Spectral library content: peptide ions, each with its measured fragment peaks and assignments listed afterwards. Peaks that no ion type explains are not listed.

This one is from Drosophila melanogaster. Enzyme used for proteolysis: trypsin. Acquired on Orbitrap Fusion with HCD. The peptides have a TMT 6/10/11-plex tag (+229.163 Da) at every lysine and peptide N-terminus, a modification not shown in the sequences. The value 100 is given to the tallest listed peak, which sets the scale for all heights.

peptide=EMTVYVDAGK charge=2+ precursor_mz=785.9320
136.076, 6 <Imm-Y>
230.170, 100 <whole tag>
331.218, 24 <a(1)>
359.213, 49 <b(1)>
376.276, 27 <y(1)>
433.297, 22 <y(2)>
462.258, 9 <a(2)>
490.253, 33 <b(2)>
504.334, 72 <y(3)>
563.306, 13 <a(3)>
573.290, 10 <b(3)-H2O>
591.301, 56 <b(3)>
619.361, 35 <y(4)>
662.374, 13 <a(4)>
672.359, 10 <b(4)-H2O>
690.369, 47 <b(4)>
718.430, 21 <y(5)>
776.927, 5 <prec-H2O 2+>
825.438, 7 <a(5)>
853.433, 39 <b(5)>
881.493, 38 <y(6)>
952.501, 18 <b(6)>
980.562, 12 <y(7)>
1067.528, 39 <b(7)>
1081.608, 11 <y(8)>
1138.564, 8 <b(8)>
1212.651, 10 <y(9)>
Probability: 99%

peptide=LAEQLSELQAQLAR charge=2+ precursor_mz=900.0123
158.092, 5 <y(1)-NH3>
175.119, 26 <y(1)>
200.102, 6 <int QA>
229.129, 5 <y(2)-NH3>
230.170, 100 <whole tag>
242.149, 7 <int QL>
246.155, 5 <y(2)>
313.186, 5 <int LQA>
315.258, 33 <a(1)>
342.212, 5 <y(3)-NH3>
343.253, 47 <b(1)>
386.295, 7 <a(2)>
414.290, 28 <b(2)>
515.337, 9 <a(3)>
543.332, 35 <b(3)>
558.335, 7 <y(5)>
643.396, 9 <a(4)>
671.391, 33 <b(4)>
686.389, 6 <y(6)>
784.475, 21 <b(5)>
799.477, 17 <y(7)>
853.497, 5 <b(6)-H2O>
871.507, 11 <b(6)>
891.507, 9 <prec-NH3 2+>
892.004, 11 <prec-NH3 2+ iso1>
928.518, 7 <y(8)>
1000.549, 27 <b(7)>
1015.550, 20 <y(9)>
1113.632, 10 <b(8)>
1114.635, 10 <b(8) iso1>
1128.634, 15 <y(10)>
1239.670, 5 <y(11)-NH3>
1241.690, 8 <b(9)>
1242.693, 9 <b(9) iso1>
1256.694, 16 <y(11)>
1257.695, 18 <y(11) iso1>
1312.729, 6 <b(10)>
1313.730, 6 <b(10) iso1>
1385.734, 10 <y(12)>
1386.737, 13 <y(12) iso1>
1456.771, 23 <y(13)>
1457.773, 31 <y(13) iso1>
Probability: 99%

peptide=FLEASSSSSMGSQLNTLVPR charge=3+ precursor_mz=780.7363
120.081, 10 <Imm-F>
175.119, 39 <y(1)>
198.087, 6 <int SQ-H2O>
216.097, 16 <int SQ>
230.170, 61 <whole tag>
255.144, 17 <y(2)-NH3>
272.171, 100 <y(2)>
311.170, 7 <int SQL-H2O>
329.181, 8 <int SQL>
371.239, 34 <y(3)>
377.237, 18 <b(1)>
484.323, 13 <y(4)>
490.321, 21 <b(2)>
585.370, 16 <y(5)>
619.364, 55 <b(3)>
690.401, 49 <b(4)>
699.413, 35 <y(6)>
759.422, 19 <b(5)-H2O>
777.433, 40 <b(5)>
812.497, 35 <y(7)>
846.454, 22 <b(6)-H2O>
864.465, 22 <b(6)>
933.486, 13 <b(7)-H2O>
940.555, 12 <y(8)>
951.496, 17 <b(7)>
1020.517, 15 <b(8)-H2O>
1027.587, 14 <y(9)>
1038.528, 12 <b(8)>
1067.590, 7 <y(10)-NH3>
1084.608, 45 <y(10)>
1107.549, 25 <b(9)-H2O>
1125.559, 17 <b(9)>
1215.648, 11 <y(11)>
Probability: 99%

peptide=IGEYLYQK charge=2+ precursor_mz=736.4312
136.076, 6 <Imm-Y>
230.170, 100 <whole tag>
315.258, 22 <a(1)>
343.253, 22 <b(1)>
350.134, 6 <int GEY>
376.275, 35 <y(1)>
400.275, 9 <b(2)>
463.217, 2 <int GEYL>
486.322, 2 <y(2)-H2O>
487.307, 5 <y(2)-NH3>
501.322, 11 <a(3)>
504.333, 22 <y(2)>
529.317, 35 <b(3)>
664.385, 11 <a(4)>
667.396, 33 <y(3)>
692.380, 33 <b(4)>
727.425, 3 <prec-H2O 2+>
777.469, 9 <a(5)>
780.480, 16 <y(4)>
805.464, 30 <b(5)>
940.532, 6 <a(6)>
943.544, 14 <y(5)>
968.527, 17 <b(6)>
1068.591, 3 <a(7)>
1072.585, 4 <y(6)>
1096.585, 10 <b(7)>
1129.606, 26 <y(7)>
Probability: 99%